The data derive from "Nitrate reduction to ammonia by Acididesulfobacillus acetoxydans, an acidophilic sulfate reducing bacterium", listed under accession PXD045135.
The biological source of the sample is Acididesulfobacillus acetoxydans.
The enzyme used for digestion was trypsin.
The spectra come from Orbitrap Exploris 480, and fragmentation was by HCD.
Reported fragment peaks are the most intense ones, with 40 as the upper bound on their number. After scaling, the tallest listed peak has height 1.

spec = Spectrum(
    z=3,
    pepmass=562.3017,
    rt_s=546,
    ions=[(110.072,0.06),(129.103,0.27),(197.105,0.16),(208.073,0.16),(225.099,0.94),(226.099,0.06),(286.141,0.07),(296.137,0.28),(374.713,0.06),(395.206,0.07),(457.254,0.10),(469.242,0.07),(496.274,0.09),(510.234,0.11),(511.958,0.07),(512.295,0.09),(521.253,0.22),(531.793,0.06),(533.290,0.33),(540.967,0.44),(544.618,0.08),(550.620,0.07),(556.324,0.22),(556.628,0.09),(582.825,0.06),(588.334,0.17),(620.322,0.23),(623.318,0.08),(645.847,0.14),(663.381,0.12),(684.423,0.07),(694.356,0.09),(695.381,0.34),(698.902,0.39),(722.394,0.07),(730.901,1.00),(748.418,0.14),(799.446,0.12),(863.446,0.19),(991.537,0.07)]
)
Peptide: SHAVDLAKDKVAM[Oxidation]QR
Posterior probability: 99%
Lower-ranked matches: n/a
PTMs: oxidation on M13 | Elemental formula: C70H121N23O23S | Calculated monoisotopic mass: 1683.8726 Da | Precursor mass error: +6.3 ppm | Share of listed intensity explained: 89% | Bond coverage: 10 of 14
Fragment annotation: 110.072 immonium H; 197.105 a2; 225.099 b2; 286.141 internal-AVD; 296.137 b3; 374.713 y6++; 395.206 b4; 457.254 y4-CH4SO; 469.242 b9++; 496.274 y8++; 510.234 b5; 521.253 y4; 531.793 y9++; 533.290 b10++; 540.967 parent-CH4SO+++; 556.324 y5-CH4SO; 556.628 parent-NH3+++; 582.825 b11++; 588.334 y10++; 620.322 y5; 623.318 b6; 645.847 y11++; 663.381 y12-CH4SO++; 684.423 y6-CH4SO; 694.356 b7; 695.381 y12++; 698.902 y13-CH4SO++; 722.394 y13-NH3++; 730.901 y13++; 748.418 y6; 799.446 y7-CH4SO; 863.446 y7; 991.537 y8